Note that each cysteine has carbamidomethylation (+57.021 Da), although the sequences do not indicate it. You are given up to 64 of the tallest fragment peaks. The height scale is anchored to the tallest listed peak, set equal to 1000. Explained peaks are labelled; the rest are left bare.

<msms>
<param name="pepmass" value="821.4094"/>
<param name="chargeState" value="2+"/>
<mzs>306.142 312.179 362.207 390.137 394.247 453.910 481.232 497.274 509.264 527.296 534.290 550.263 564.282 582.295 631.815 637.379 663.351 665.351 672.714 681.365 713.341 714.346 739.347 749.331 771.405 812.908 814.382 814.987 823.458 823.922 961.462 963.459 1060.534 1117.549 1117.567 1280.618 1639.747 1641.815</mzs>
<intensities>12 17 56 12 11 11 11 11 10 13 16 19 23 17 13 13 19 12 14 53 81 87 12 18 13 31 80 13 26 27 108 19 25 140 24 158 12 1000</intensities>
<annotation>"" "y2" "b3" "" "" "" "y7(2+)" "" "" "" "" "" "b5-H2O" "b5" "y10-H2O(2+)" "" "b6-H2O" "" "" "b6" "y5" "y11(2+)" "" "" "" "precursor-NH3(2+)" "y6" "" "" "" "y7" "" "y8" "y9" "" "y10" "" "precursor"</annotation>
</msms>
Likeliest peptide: TLFYGVFTSQWHR 99%
Mods: none; Chemical formula: C79H108N20O19; Mass error: -3.5 ppm; Backbone bonds with an ion: 8 of 12; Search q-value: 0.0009; Taxon: Mus musculus; Measured neutral mass: 1640.804 Da; Order not fixed by the main ion series: T1-L2, S9-W11, H12-R13

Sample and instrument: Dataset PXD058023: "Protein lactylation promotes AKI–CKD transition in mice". The biological material was derived from Mus musculus. The sample: material: kidney. Proteolytic enzyme: trypsin. Spectra were acquired on timsTOF Pro. The peak lists were processed by MaxQuant, which moves fragments of known charge to their 1+ m/z.